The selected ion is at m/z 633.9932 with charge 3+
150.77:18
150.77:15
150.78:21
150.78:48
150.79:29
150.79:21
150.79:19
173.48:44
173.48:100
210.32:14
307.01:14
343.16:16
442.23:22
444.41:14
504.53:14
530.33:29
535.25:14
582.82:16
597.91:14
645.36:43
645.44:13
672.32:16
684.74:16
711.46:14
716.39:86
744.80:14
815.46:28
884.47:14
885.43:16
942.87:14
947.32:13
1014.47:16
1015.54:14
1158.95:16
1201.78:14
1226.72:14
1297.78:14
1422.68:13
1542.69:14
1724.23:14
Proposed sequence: AAAEVASDVAEAVADAAVAAK (90%)
Mods: none
Calculated monoisotopic mass: 1898.9585 Da
Precursor mass error: -0.4 ppm
Neutral mass: 1898.958 Da
Order taken from the database: A1-E4, A6-A10, A16-K21
Ion assignments: 530.33 = y_6, 645.36 = y_7 +D, 716.39 = y_8 +A, 815.46 = y_9 +V, 1015.54 = y_11 +EA, 343.16 = b_4, 442.23 = b_5 +V, 885.43 = b_10, 1014.47 = b_11 +E

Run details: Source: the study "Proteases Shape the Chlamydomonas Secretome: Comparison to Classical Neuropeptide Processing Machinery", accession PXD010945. The analysed material came from Chlamydomonas reinhardtii. Soluble mating secretome separated by SDS-PAGE, gel slices in-gel digested with trypsin; nanoUPLC C18 reversed-phase, 3-35% acetonitrile gradient, Orbitrap Fusion DDA; Mascot search. Sample conditions: material: soluble secretome of mating gametes; extract: SDS-PAGE gel slice, tryptic digest. The proteins were cleaved with trypsin. Instrument used: Orbitrap Fusion. Fragmentation used: HCD.